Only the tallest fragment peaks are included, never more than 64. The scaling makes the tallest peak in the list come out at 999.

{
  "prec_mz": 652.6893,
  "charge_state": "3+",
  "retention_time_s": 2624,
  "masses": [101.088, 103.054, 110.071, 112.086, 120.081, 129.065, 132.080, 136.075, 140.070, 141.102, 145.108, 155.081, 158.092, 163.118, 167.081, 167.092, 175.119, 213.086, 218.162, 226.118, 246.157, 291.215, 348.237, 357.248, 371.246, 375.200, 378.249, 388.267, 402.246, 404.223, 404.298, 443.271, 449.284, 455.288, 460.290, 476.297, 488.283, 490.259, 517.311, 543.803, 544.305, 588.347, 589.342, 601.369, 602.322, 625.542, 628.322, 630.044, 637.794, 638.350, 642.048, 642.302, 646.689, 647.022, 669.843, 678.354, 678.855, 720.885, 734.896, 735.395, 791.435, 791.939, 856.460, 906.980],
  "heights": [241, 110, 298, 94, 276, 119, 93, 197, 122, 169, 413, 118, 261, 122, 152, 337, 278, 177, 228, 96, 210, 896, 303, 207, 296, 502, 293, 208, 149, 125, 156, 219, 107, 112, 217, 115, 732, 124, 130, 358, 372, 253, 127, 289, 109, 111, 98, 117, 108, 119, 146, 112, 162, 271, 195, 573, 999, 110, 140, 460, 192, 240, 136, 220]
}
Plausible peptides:
1. (itraq4)-TELLPGDRDNLAIQTR, probability 99%
Modified residues: an iTRAQ 4-plex tag on the N-terminus; Elemental formula: C80[13C]3H142N25[15N]O28; Calculated mass: 1955.0558 Da; Matched intensity: 42%; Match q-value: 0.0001; Source protein: Insulin-like growth factor-binding protein 7 (IGFBP7, Q16270); Residues: 206-221; Neutral mass: 1955.046 Da; Stretches of unproven order: P5-D7, R8-N10, Q14-T15
Fragment annotation: R-17 immonium 112.086 | tag ion 145.108 | y(1)-17 158.092 | y(1) 175.119 | a(1) 218.162 | b(1) 246.157 | b(2) 375.200 | y(3) 404.223 | a(3) 460.290 | b(3) 488.283 | y(4) 517.311 | y(9)^2+ 543.803 | y(9)^2+ isotope 544.305 | y(5) 588.347 | b(4) 601.369 | b(10)^2+ 628.322 | parent-18^3+ 646.689 | parent-17^3+ 647.022 | y(12)-17^2+ 669.843 | y(12)^2+ 678.354 | y(13)^2+ 734.896 | y(14)^2+ 791.435 | y(14)^2+ isotope 791.939

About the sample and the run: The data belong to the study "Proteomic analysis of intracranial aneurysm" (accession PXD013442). The biological source of the sample is Homo sapiens. Experimental condition: material: brain vessel tissue; groups in itraq mix: control and three intracranial aneurysm subgroups (pooled). For digestion, trypsin was used. For these measurements the instrument was LTQ Orbitrap and fragmentation was done by HCD.